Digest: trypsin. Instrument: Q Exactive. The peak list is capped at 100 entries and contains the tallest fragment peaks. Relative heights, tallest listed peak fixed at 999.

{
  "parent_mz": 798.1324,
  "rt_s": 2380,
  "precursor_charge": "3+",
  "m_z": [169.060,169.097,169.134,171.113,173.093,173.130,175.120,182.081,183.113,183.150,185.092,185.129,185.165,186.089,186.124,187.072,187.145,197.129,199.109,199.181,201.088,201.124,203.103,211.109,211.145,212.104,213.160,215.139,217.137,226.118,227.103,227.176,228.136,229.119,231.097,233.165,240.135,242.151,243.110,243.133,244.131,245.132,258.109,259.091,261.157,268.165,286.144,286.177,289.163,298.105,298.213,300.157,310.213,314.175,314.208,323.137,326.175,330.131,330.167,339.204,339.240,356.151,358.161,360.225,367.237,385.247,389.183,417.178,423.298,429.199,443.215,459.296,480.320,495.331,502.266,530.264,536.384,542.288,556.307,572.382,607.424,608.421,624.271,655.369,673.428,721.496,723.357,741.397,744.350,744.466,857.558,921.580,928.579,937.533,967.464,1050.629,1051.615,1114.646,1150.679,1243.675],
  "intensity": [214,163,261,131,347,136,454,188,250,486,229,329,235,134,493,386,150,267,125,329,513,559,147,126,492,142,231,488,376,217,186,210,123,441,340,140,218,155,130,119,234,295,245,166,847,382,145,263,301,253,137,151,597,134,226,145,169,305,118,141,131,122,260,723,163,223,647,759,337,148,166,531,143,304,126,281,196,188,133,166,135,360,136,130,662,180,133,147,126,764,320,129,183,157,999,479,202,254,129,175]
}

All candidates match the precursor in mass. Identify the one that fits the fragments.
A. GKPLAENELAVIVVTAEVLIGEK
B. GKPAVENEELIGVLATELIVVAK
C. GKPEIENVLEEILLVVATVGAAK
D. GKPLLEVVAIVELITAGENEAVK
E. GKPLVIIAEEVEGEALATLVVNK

E

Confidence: 0.99
Labelled peaks:
mz,ion
169.097,b2-NH3
186.124,b2
244.131,y2-NH3
258.109,internal GEA
261.157,y2
268.165,internal LAT-H2O
286.177,internal LAT
298.213,internal IIA
310.213,internal PLV
314.175,internal IAE
314.208,internal TLV
330.131,internal AEE
339.240,internal KPL
358.161,internal EEV
360.225,y3
385.247,internal ATLV
423.298,internal PLVI
429.199,internal AEEV
443.215,internal IAEE
459.296,y4
495.331,b5
536.384,internal PLVII
572.382,y5
607.424,internal PLVIIA
608.421,b6
673.428,y6
721.496,b7
744.466,y7
857.558,y8
921.580,b9
928.579,y9
1050.629,b10
1114.646,y11
1243.675,y12